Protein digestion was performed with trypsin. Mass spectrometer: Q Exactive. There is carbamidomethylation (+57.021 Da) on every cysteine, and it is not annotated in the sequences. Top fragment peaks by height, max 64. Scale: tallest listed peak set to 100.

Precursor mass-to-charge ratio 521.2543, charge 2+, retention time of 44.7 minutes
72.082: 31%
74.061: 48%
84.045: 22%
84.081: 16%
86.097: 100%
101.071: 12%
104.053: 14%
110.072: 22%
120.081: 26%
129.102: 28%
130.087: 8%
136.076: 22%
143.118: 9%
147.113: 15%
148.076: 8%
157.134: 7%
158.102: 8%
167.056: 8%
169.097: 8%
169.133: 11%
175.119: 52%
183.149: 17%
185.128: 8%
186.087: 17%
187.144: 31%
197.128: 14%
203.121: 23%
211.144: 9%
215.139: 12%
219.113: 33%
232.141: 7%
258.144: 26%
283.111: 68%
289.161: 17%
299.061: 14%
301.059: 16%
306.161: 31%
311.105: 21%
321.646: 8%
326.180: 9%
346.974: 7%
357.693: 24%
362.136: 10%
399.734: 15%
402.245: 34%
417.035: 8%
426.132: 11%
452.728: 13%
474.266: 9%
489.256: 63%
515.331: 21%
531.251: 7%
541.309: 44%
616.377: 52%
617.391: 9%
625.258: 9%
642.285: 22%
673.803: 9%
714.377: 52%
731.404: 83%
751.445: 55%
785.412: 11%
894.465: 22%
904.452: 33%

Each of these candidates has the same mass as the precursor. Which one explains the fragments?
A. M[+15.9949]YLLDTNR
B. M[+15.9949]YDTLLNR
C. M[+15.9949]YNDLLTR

The answer is M[+15.9949]YDTLLNR, option B. Count of matched b and y ions: 5 for A, 9 for B and 4 for C.

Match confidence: 0.99
Peak labels: 86.097 = L/I immonium, 731.404 = y6, 283.111 = a2, 489.256 = p-CH4SO++, 616.377 = y5, 714.377 = y6-NH3, 175.119 = y1, 74.061 = T immonium, 402.245 = y3, 187.144 = int TL-CO, 357.693 = y6-NH3++, 894.465 = y7, 136.076 = Y immonium, 515.331 = y4, 311.105 = b2, 289.161 = y2, 104.053 = M immonium, 197.128 = int TL-H2O, 215.139 = int TL, 426.132 = b3, 362.136 = b3-CH4SO